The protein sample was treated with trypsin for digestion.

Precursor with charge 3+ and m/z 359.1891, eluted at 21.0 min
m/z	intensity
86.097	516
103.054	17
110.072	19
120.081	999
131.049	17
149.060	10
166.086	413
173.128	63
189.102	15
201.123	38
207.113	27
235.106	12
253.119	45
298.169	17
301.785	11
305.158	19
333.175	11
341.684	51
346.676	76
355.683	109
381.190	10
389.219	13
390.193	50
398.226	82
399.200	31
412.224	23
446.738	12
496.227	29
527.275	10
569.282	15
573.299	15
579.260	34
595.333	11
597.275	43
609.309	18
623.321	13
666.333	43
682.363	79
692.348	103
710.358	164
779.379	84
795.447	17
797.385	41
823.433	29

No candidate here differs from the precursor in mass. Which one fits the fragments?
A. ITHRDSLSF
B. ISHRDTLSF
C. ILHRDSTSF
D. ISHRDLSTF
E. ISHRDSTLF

Option: B; peptide: ISHRDTLSF.

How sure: confident, 98%
Ions assigned:
imm(L/I) 86.10
imm(H) 110.07
imm(F) 120.08
y(1) 166.09
a(2) 173.13
b(2) 201.12
y(2)-H2O 235.11
y(2) 253.12
b(5)^2+ 305.16
b(6)-H2O^2+ 346.68
b(6)^2+ 355.68
b(7)^2+ 412.22
b(8)-H2O^2+ 446.74
SHRD internal 496.23
b(5) 609.31
a(6) 682.36
b(6)-H2O 692.35
b(6) 710.36
a(7) 795.45
b(7) 823.43